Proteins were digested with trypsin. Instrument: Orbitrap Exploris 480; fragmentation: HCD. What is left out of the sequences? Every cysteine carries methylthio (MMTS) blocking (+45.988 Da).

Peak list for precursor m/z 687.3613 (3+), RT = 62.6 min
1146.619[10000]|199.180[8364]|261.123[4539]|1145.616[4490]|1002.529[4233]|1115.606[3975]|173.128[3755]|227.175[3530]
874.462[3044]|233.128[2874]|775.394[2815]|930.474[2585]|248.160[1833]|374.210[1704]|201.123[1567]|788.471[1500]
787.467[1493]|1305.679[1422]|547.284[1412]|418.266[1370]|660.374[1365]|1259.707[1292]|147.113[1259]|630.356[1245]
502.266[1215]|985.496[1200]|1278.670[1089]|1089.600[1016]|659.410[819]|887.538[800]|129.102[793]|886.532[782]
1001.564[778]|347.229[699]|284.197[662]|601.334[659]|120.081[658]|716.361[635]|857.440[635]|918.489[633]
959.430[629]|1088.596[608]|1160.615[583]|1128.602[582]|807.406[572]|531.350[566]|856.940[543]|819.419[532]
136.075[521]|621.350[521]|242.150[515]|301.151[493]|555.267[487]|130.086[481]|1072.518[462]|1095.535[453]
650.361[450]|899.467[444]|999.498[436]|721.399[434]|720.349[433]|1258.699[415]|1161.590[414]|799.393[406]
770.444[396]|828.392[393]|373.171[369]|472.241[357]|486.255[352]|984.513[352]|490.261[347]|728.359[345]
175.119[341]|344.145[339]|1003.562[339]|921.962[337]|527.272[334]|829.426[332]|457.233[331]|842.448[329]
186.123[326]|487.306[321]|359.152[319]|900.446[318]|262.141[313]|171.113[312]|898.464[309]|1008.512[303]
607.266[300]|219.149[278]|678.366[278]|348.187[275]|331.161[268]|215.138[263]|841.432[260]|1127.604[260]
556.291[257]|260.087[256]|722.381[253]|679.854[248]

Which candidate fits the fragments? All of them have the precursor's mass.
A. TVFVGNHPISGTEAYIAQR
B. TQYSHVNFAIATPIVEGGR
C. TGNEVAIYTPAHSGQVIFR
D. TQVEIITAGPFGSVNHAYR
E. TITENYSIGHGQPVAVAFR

A. A count of matched b and y ions gives 10 for A, 3 for B, 1 for C, 1 for D and 2 for E.

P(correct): 99%
Assigned peaks:
- F immonium, 120.081
- Y immonium, 136.075
- a2, 173.128
- y1, 175.119
- b2, 201.123
- y5, 650.361
- y6, 721.399
- y15++, 807.406
- y16++, 856.940
- y16++ iso1, 857.440
- y17-NH3++, 921.962
- y17++, 930.474
- y9, 1008.512
- y10, 1095.535
- y12, 1305.679
Likely co-fragmented peptide: ILGSDVQQIAVTK, 2+, precursor 686.40. Ions: y1 147.113, b2 227.175, y2 248.160, b3 284.197, y3 347.229, y4 418.266, b5 486.255, y5 531.350, y6 659.410, y7 787.467, y8 886.532, y9 1001.564, y10 1088.596, y11 1145.616, y12 1258.699